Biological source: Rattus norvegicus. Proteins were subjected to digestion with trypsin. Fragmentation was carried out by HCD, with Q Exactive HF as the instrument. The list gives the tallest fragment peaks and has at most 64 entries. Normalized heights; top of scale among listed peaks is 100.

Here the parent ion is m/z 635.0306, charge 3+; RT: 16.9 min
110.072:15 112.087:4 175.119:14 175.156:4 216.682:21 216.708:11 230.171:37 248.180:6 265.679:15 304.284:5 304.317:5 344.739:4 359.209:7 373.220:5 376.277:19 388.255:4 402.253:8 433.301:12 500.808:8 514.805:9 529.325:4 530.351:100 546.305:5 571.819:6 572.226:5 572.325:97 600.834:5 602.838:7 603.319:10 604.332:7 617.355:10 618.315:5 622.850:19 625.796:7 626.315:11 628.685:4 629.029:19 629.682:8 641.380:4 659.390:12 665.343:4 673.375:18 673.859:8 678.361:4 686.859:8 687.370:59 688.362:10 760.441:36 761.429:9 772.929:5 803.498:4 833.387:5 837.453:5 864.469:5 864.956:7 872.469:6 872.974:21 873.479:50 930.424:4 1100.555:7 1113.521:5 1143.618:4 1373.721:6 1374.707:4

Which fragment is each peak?
y1 376.277
y2 433.301
y3 530.351
y3++ 265.679
y4 659.390
y5 760.441
y10++ 772.929
b1 359.209
b3 803.498
b3++ 402.253
b5++ 514.805
b6++ 572.325
b7++ 622.850
b8 1373.721
b8++ 687.370
y4-H2O 641.380
b8-H2O++ 678.361
prec-H2O+++ 629.029
cleaved tag 230.171

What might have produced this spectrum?
(tmt)-EK(tmt)SPQDTEPGK(tmt)
ID confidence: 99%

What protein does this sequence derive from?
Prostate androgen-regulated mucin-like protein 1 homolog (Parm1, Q6P9X9), residues 209 to 219.

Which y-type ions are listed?
y1, y2, y3, y4, y5 and y10.

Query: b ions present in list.
b1, b3, b5, b6, b7 and b8.